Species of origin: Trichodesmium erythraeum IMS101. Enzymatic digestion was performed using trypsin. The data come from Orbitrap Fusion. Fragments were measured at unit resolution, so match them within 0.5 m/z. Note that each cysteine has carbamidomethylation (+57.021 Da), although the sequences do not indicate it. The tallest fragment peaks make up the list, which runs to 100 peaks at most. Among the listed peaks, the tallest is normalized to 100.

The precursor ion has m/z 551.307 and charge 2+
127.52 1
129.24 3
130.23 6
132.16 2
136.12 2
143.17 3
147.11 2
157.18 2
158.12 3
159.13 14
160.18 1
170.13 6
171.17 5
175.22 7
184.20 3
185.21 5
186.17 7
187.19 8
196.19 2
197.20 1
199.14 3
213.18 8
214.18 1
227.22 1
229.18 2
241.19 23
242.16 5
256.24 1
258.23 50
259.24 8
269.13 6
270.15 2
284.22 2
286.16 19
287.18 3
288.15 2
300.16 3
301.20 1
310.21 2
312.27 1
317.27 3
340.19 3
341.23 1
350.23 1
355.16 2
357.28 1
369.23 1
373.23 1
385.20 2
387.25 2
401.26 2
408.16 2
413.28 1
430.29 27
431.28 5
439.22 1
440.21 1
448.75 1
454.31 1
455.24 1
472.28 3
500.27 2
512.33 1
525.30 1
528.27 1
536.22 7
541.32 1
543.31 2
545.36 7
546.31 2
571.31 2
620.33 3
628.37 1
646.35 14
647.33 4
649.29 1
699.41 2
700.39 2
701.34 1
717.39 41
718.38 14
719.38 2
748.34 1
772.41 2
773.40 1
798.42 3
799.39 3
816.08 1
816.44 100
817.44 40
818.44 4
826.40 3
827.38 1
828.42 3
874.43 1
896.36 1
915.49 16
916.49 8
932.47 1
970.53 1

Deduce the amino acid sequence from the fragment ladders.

Charge 2+ and m/z 551.307 put the neutral mass of the precursor at 1100.599 Da.

Start at 19.018 (water plus a proton) and follow the y series from the C-terminus:
y1 175.22: +156.20 = R
y3 317.27: +142.05 = possibly A + A
y4 430.29: +113.02 = L/I
y5 545.36: +115.07 = D
y6 646.35: +100.99 = T
y7 717.39: +71.04 = A
y8 816.44: +99.05 = V
y9 915.49: +99.05 = V
Final y -> MH+: 186.12 = W

Stepping through the b ions from the N-terminus, beginning from a proton (1.007):
b2 286.16: +285.15 = a mass that would fit E + R, or V + W
b3 385.20: +99.04 = V

Partial sequence: WVVATDL<142.05>R. L is written for L/I.

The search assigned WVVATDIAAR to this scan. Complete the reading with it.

142.05 Da is AA, whose residues add up to 142.074.
Whole peptide: calculated 1100.598 Da, measured 1100.599.

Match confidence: 0.99
Fragment ions: 157.18 (y1-H2O), 158.12 (y1-NH3), 175.22 (y1), 258.23 (a2), 286.16 (b2), 300.16 (y3-NH3), 317.27 (y3), 385.20 (b3), 430.29 (y4), 431.28 (y4 13C), 545.36 (y5), 546.31 (y5 13C), 646.35 (y6), 647.33 (y6 13C), 699.41 (y7-H2O), 717.39 (y7), 718.38 (y7 13C), 798.42 (y8-H2O), 816.44 (y8), 817.44 (y8 13C), 828.42 (a8), 915.49 (y9), 916.49 (y9 13C)